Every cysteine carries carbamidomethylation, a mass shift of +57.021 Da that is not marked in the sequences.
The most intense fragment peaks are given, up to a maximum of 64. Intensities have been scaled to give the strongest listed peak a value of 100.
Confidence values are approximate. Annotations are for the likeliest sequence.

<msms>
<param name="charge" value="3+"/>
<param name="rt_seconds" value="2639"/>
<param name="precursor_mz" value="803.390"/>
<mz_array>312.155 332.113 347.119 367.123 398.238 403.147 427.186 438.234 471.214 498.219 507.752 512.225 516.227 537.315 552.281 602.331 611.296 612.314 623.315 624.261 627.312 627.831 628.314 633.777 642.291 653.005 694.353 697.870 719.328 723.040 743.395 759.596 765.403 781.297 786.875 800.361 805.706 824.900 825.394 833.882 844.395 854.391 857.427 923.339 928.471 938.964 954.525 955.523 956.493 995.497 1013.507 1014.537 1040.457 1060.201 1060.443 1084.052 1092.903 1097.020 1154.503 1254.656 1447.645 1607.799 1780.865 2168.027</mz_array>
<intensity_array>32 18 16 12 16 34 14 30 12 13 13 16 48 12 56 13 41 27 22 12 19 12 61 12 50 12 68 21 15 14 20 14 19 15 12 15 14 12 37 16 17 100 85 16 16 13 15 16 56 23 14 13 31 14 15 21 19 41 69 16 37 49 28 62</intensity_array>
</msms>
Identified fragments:
438.234 → y4
552.281 → y5
623.315 → y6
312.155 → y6^2
694.353 → y7
854.391 → y8
1040.457 → y9
1154.503 → y10
833.882 → y15^2
516.227 → b5
857.427 → b8
956.493 → b9
1013.507 → b10
1254.656 → b12
512.225 → y9-NH3^2
427.186 → b4-H2O
498.219 → b5-H2O
611.296 → b6-H2O
995.497 → b10-H2O
347.119 → int WC
398.238 → int VGIQ
403.147 → int SEDA
Putative peptide: ISEDALLDVGIQNWCAANGYAK (confident)
Mods: only the fixed ones | Explained intensity: 48% | Bond coverage: 12 of 21 | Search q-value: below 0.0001 | From protein: OAR protein (CCNA_00974, A0A0H3C6X0) | Protein positions: 745-766 | Organism: Caulobacter vibrioides

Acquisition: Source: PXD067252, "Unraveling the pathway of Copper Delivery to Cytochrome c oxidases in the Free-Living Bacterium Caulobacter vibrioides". The sample under study is from Caulobacter vibrioides NA1000. Conditions of this sample: strain: NA1000; material: whole cells. The enzyme used for digestion was trypsin. Spectra were acquired on timsTOF Pro.